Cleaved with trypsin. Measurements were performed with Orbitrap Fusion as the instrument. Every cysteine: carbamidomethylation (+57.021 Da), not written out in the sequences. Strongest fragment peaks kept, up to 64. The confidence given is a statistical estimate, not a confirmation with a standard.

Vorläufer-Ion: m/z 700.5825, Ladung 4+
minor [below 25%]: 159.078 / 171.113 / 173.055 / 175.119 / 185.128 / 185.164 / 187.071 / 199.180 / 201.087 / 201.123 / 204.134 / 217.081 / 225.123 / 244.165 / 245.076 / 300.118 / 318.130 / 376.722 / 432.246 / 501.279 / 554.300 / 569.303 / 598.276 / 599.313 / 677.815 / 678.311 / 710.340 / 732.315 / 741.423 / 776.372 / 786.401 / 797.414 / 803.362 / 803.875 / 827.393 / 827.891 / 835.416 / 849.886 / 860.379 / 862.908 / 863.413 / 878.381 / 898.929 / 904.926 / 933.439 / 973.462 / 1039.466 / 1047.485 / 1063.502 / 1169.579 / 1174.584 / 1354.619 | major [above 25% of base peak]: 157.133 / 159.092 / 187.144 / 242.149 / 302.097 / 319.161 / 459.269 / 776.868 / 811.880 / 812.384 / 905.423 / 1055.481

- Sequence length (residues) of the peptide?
  Number of residues: 24.

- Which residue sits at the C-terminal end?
  K, lysine.

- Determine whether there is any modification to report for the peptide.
  No.

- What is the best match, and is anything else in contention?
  {"LQSETFDGLWATCVQHEIDHLDGK": 0.99}

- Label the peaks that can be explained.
  y2	204.13
y3	319.16
y4	432.25
y5	569.30
y7	797.41
y9	1063.50
y13^2	776.37
y14^2	811.88
y15^2	904.93
y18^2	1047.49
b2	242.15
b8	878.38
b2-17	225.12
b7-18	803.36
b8-18	860.38
b9-18	973.46
SET-18 internal	300.12
SET internal	318.13
immonium W	159.09
y13^2 M+1	776.87
y14^2 M+1	812.38
y15^2 M+1	905.42